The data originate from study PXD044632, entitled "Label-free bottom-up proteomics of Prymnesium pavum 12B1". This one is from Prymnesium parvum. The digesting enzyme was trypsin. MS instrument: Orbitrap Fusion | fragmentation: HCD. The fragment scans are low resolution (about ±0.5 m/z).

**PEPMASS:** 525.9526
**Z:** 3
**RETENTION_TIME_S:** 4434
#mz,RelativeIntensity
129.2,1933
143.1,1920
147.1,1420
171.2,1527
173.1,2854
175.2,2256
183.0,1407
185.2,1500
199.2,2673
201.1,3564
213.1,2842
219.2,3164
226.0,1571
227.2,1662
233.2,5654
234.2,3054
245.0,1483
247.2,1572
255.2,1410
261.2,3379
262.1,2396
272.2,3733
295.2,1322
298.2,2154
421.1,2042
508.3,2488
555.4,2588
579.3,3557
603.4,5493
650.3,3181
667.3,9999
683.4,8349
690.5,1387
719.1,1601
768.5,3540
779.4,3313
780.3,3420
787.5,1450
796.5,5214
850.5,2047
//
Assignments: {"y(1)": 147.1, "y(7)": 667.3, "y(8)": 780.3, "y(12)(2+)": 603.4, "b(5)": 555.4, "b(6)": 683.4, "b(7)": 796.5, "y(2)-17": 201.1}
Putative peptide: VRDLAQLIGSM[Oxidation]TGAK
Confidence: 99%
Next best: none
PTMs: oxidation on M11
Elemental formula: C66H118N20O22S
Calculated monoisotopic mass: 1574.8450 Da
Precursor error: -5.7 ppm
Intensity explained: 34%
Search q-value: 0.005
Protein match: NAD-dependent epimerase/dehydratase domain-containing protein (AB1Y20_016626, A0AB34ID10)
Taxon: Prymnesium parvum
Residues whose order the peaks leave open: V1-D3, L4-A5, G9-A14